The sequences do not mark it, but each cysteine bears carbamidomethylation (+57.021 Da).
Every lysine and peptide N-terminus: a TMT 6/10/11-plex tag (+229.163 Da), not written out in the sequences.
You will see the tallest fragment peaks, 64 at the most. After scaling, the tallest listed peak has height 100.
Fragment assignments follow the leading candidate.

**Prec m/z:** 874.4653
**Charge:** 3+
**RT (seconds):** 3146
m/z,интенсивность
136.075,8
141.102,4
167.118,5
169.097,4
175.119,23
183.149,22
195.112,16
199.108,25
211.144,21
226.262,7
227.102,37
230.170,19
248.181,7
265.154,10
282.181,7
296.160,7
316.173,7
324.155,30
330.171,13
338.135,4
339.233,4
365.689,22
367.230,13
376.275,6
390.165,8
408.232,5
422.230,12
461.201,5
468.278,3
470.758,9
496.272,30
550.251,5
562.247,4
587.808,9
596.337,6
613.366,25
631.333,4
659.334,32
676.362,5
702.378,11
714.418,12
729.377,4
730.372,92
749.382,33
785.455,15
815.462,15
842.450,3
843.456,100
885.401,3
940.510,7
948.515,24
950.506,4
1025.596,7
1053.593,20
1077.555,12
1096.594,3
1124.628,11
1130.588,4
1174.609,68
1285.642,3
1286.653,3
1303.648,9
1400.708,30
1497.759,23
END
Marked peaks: 175.119: y1 | 613.366: y5 | 714.418: y6 | 785.455: y7 | 948.515: y8 | 1077.555: y9 | 1174.609: y10 | 587.808: y10++ | 1303.648: y11 | 1400.708: y12 | 1497.759: y13 | 749.382: y13++ | 367.230: b1 | 496.272: b2 | 659.334: b3 | 330.171: b3++ | 730.372: b4 | 365.689: b4++ | 843.456: b5 | 422.230: b5++ | 940.510: b6 | 470.758: b6++ | 1053.593: b7 | 1124.628: b8 | 596.337: y5-NH3 | 1285.642: y11-H2O | 339.233: a1 | 468.278: a2 | 702.378: a4 | 815.462: a5 | 1025.596: a7 | 141.102: internal-AP-CO | 167.118: internal-PP-CO | 169.097: internal-AP | 183.149: internal-LP-CO | 195.112: internal-PP | 199.108: internal-TP | 211.144: internal-LP | 227.102: internal-PE | 282.181: internal-ALP | 324.155: internal-PPE | 390.165: internal-PEY | 461.201: internal-PEYA | 550.251: internal-PPEPE | 562.247: internal-PEYAT | 136.075: immonium Y | 230.170: whole tag | 1286.653: y11-H2O isotope
Possible peptides:
#1 HEYALPLAPPEPEYATPIVER | 0.99
Modifications: only the fixed ones | Elemental formula: C119[13C]4H186N27[15N]O35 | Calculated monoisotopic mass: 2620.3740 Da | Matched intensity: 92% | Bonds covered: 17 of 20 | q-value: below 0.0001 | Protein match: Discoidin, CUB and LCCL domain-containing protein 1 (DCBLD1, Q8N8Z6) | Location: 587-607 | Protein's organism: Homo sapiens | Observed mass: 2620.374 Da

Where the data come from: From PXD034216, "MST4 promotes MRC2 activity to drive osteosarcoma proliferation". Sample: Homo sapiens. Sample details: strain: SaOS-2; material: osteosarcoma cells; tmt mix: MST4 overexpression and empty vector control, three replicates each. The proteins were cleaved with trypsin. Spectra were recorded on Orbitrap Fusion using HCD fragmentation.